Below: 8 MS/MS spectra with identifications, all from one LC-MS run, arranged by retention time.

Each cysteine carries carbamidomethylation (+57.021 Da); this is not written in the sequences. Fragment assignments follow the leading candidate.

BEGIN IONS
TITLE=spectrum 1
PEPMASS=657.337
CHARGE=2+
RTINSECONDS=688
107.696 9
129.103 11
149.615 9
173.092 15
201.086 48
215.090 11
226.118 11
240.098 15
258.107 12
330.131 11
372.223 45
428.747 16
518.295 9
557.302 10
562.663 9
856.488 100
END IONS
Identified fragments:
y1-H2O	129.103
a2	173.092
b2	201.086
internal QP	226.118
internal EQ-H2O	240.098
internal EQ	258.107
b3	330.131
y3-NH3	372.223
y7(2+)	428.747
y4	518.295
y9(2+)	557.302
y7	856.488
Call: AEEQPQIENKK
Estimated confidence: 90%

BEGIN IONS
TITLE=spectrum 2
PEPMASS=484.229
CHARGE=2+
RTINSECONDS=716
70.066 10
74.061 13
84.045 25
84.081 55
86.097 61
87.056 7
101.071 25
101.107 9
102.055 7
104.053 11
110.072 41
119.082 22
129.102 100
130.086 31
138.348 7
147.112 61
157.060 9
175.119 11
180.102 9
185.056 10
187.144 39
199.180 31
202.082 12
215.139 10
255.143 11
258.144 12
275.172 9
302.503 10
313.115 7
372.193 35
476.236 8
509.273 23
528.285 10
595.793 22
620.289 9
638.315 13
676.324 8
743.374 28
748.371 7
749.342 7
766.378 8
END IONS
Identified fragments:
Imm-E-H2O	84.045
Imm-K-NH3	84.081
Imm-N	87.056
Imm-Q	101.071
Imm-K	101.107
Imm-E	102.055
y1-H2O	129.102
y1-NH3	130.086
y1	147.112
b2-NH3	185.056
b2	202.082
y4(2+)	255.143
y2-NH3	258.144
y2	275.172
b3-NH3	313.115
y4	509.273
y5	638.315
y6-H2O	748.371
y6-NH3	749.342
y6	766.378
Call: SNQESFQK
Estimated confidence: 99%

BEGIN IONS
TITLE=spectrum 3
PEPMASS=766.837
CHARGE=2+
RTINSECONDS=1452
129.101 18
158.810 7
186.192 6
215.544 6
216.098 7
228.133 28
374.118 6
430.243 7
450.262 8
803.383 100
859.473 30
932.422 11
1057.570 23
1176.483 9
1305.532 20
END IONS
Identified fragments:
b2	228.133
internal EDE	374.118
y7	803.383
y8	932.422
y10	1176.483
y11	1305.532
Call: INEDEEPSNCAVR
Estimated confidence: 90%

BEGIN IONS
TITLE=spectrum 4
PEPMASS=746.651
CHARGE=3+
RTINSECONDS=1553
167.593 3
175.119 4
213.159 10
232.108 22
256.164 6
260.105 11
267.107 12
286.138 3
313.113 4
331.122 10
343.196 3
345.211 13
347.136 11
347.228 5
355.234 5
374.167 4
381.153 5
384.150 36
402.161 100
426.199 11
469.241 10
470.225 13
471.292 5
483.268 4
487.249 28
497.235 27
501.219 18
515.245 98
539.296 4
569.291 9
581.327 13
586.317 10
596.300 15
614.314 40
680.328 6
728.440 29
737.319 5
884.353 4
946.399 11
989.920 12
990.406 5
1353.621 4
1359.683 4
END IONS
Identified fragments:
y1	175.119
a2	232.108
b2	260.105
b3	347.136
y4	539.296
y10(2+)	596.300
y12(2+)	680.328
y16(2+)	946.399
y17(2+)	989.920
y12	1359.683
Call: CVSPCDCPAGAQCHVLNHR
Estimated confidence: 90%

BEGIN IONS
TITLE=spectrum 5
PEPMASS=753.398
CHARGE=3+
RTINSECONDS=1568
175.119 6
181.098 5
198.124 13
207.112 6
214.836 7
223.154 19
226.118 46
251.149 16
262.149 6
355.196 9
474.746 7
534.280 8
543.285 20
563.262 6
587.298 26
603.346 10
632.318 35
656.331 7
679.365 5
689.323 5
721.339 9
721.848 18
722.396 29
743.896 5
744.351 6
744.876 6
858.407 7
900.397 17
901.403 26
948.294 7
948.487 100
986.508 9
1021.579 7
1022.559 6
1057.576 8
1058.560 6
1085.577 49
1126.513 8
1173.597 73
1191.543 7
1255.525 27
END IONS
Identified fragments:
y1	175.119
internal PQ-CO	198.124
internal PQ	226.118
internal PEK	355.196
y8(2+)	474.746
b9-H2O(2+)	534.280
b9(2+)	543.285
y10(2+)	587.298
b5	632.318
y6	722.396
b7	858.407
y8	948.487
b8	986.508
b9-CH4SO	1021.579
a9	1057.576
b9	1085.577
y10	1173.597
Call: RQM(ox)TVPEKVPQPEPQPQPR
Estimated confidence: 90%

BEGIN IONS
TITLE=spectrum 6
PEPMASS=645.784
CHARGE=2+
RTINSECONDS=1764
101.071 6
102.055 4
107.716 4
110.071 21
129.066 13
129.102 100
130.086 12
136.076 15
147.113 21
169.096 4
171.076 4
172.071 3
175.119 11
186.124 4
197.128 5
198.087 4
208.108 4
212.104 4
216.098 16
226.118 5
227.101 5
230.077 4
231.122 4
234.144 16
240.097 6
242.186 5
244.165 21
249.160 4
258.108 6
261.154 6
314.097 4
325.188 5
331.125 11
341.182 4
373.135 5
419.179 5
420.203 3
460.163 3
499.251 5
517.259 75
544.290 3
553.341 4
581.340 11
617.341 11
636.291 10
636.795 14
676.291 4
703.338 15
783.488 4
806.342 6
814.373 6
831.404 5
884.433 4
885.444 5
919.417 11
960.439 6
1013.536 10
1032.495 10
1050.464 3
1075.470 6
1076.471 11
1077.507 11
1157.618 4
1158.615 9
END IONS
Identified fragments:
Imm-Q	101.071
Imm-E	102.055
y1-H2O	129.102
y1-NH3	130.086
y1	147.113
b2-H2O	198.087
b2	216.098
y2	234.144
b3-NH3	314.097
b3	331.125
internal DEQ	373.135
y4	420.203
b4	460.163
y5-H2O	499.251
y5	517.259
y6	703.338
y7-NH3	814.373
y7	831.404
y8	960.439
y9	1075.470
Call: TNDEQWPGESK
Estimated confidence: 99%

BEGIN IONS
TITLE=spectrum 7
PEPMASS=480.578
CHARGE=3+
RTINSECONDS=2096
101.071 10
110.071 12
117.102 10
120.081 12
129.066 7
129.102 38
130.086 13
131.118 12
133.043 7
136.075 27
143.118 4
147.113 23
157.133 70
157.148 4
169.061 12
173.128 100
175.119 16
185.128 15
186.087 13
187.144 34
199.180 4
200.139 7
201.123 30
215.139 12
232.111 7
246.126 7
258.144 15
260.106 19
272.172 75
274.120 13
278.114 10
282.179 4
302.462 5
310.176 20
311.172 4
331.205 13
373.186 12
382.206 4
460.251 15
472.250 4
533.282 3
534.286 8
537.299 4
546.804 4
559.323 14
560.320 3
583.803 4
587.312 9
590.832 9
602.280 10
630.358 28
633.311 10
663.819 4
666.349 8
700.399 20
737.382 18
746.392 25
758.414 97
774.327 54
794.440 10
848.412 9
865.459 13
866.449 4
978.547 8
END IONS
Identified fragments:
Imm-Q	101.071
Imm-F	120.081
y1-H2O	129.102
y1-NH3	130.086
Imm-C(cam)	133.043
y1	147.113
a2	246.126
b2	274.120
y9(2+)	533.282
y4	537.299
y10(2+)	583.803
y11(2+)	663.819
y5	666.349
y6	737.382
y7-NH3	848.412
Call: ICTSLQAEDKFK
Estimated confidence: 90%
Further peaks fit a co-eluting peptide: SLGAAVEGVR [z=2] - y1 175.119, b2 201.123, b3 258.144, y4 460.251, y6 630.358, y8 758.414

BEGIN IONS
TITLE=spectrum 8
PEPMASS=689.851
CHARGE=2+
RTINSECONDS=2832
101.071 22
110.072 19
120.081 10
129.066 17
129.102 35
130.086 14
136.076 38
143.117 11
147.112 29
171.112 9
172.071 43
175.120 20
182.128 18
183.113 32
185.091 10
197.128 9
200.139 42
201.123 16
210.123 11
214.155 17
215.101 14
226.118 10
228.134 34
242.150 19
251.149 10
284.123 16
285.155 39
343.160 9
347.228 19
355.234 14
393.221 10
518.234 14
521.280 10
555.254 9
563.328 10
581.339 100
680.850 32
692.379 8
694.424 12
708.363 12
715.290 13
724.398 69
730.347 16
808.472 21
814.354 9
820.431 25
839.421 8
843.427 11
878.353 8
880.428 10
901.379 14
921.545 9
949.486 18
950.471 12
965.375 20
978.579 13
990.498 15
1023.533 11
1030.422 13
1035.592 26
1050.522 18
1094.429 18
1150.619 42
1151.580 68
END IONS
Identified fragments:
a1	101.071
Imm-F	120.081
y1	175.120
a2	200.139
b2-H2O	210.123
b2	228.134
y3	393.221
y4	521.280
parent-H2O(2+)	680.850
y7	820.431
y8	949.486
y9	1050.522
y10	1151.580
Call: QVTTEEGLQFAR
Estimated confidence: 99%
Further peaks fit a co-eluting peptide: GAVDGGLNIPHSLK [z=2] - b2 129.066, y1 147.112, b4 343.160, y3 347.228, y5 581.339, y6 694.424, y7 808.472, y9 978.579, y10 1035.592, y11 1150.619

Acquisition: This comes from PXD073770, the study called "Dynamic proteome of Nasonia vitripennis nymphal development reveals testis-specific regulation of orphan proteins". The sample was prepared from Nasonia vitripennis. Cleavage enzyme: trypsin. Data acquired on Q Exactive HF.